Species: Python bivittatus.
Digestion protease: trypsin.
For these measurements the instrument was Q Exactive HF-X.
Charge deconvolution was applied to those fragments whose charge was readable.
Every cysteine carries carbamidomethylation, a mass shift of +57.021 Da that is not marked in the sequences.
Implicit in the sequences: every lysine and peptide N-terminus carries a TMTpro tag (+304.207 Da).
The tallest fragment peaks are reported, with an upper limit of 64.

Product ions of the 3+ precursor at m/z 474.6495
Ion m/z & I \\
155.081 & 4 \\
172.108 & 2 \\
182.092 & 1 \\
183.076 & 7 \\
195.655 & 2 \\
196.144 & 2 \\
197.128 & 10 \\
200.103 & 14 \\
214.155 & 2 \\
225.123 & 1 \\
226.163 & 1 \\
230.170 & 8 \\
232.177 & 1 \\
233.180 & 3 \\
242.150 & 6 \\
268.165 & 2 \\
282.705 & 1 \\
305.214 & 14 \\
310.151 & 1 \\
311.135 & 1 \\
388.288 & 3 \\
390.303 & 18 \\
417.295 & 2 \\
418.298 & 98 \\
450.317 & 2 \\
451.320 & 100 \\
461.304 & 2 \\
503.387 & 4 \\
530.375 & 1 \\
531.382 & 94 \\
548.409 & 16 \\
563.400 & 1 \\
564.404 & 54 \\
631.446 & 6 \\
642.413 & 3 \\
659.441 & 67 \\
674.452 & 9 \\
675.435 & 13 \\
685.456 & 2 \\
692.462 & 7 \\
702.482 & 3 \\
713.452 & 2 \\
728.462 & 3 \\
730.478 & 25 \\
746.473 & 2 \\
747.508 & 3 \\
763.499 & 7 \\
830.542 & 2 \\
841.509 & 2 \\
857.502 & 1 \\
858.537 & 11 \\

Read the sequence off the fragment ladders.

The neutral mass calculated from the precursor m/z 474.6495 and charge 3+ is 1420.927 Da.

Start at 19.018 (water plus a proton) and follow the y series from the C-terminus:
y1 451.320: +432.302 = K(+304.21)
y2 564.404: +113.084 = L/I
y3 692.462: +128.058 = Q
y4 763.499: +71.037 = A
From the end of the y ladder to the whole peptide (MH+): 658.43 = a gap, not read here

b ladder as read from the N-terminus, with a proton (1.007) as the base:
b1 418.298: +417.291 = L/I with the terminal +304.21
b2 531.382: +113.084 = L/I
b3 659.441: +128.059 = Q
b4 730.478: +71.037 = A
b5 858.537: +128.059 = Q
From the last b ion to the whole peptide (MH+, less water): 545.39 = a gap that could be K(+304.21) + L/I

The peptide assignment is ILQAQIK, for which the calculated mass is 1420.926 Da. The masses do not tell L from I, so that choice is not read from the ladders.

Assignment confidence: firm
Interpreted peaks:
  451.320 y1 +K
  226.163 y1^2
  564.404 y2 +I
  282.705 y2^2
  692.462 y3 +Q
  763.499 y4 +A
  418.298 b1 +I
  531.382 b2 +L
  659.441 b3 +Q
  730.478 b4 +A
  858.537 b5 +Q
  674.452 y3-H2O
  675.435 y3-NH3
  746.473 y4-NH3
  642.413 b3-NH3
  713.452 b4-NH3
  841.509 b5-NH3
  390.303 a1
  503.387 a2
  631.446 a3
  702.482 a4
  830.542 a5
  172.108 internal QA-CO
  200.103 internal QA
  214.155 internal LQ-CO
  242.150 internal LQ
  305.214 whole tag